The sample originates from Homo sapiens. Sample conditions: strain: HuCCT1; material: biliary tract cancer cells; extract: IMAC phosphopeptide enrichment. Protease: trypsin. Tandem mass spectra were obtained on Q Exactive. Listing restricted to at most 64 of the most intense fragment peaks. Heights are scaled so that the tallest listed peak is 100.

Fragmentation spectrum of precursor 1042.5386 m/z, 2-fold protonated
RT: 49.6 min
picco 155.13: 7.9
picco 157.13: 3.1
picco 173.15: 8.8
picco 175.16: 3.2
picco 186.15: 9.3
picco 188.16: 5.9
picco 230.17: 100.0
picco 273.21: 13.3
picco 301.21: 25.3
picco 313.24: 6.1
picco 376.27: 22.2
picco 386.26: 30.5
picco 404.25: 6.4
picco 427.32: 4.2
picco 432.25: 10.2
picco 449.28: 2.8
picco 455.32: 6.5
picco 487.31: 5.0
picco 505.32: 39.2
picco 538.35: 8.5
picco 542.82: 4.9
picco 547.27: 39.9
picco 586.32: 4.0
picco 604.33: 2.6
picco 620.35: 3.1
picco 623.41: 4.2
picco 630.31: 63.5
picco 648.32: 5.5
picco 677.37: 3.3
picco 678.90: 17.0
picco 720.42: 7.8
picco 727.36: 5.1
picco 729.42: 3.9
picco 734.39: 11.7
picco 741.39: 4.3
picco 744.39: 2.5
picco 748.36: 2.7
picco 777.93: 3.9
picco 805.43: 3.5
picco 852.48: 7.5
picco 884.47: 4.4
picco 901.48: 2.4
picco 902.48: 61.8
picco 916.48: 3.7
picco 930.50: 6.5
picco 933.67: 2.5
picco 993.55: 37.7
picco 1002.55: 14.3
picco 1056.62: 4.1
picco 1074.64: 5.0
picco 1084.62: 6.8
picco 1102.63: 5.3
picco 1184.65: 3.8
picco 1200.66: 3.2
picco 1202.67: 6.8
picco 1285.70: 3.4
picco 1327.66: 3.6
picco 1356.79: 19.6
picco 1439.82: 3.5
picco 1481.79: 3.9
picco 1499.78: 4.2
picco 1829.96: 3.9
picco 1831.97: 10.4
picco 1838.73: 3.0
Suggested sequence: [TMT6plex]-AMDT[Phospho]PK[TMT6plex]PAGGDEK[TMT6plex]
Chance of being right: 0.99
Modified residues: a TMT 6/10/11-plex tag on the N-terminus, phosphorylation on T4, a TMT 6/10/11-plex tag on K6 and a TMT 6/10/11-plex tag on K13 | Chemical formula: C78[13C]12H150N18[15N]3O30PS | Error: -0.1 ppm | Cleavages seen: 11 of 12 | Protein: Proliferation marker protein Ki-67 (MKI67, P46013) | Order taken from the database: P5-K6
Identified fragments:
mz,ion
230.17,cleaved tag
273.21,a1
301.21,b1
376.27,y1
404.25,a2
427.32,int. PK[TMT6plex]-CO
432.25,b2
455.32,int. PK[TMT6plex]
487.31,y2-H2O
505.32,y2
542.82,b6-H3PO4 2+
547.27,b3
620.35,y3
623.41,int. PK[TMT6plex]PA
630.31,b4-H3PO4
677.37,y4
678.90,y9 2+
720.42,y10-H3PO4 2+
727.36,b5-H3PO4
734.39,y5
741.39,b11-H3PO4 2+
777.93,y11-H3PO4 2+
805.43,y6
884.47,y7-H2O
902.48,y7
993.55,precursor-H3PO4 2+
1084.62,b6-H3PO4
1356.79,y9
1439.82,y10-H3PO4
1481.79,b11-H3PO4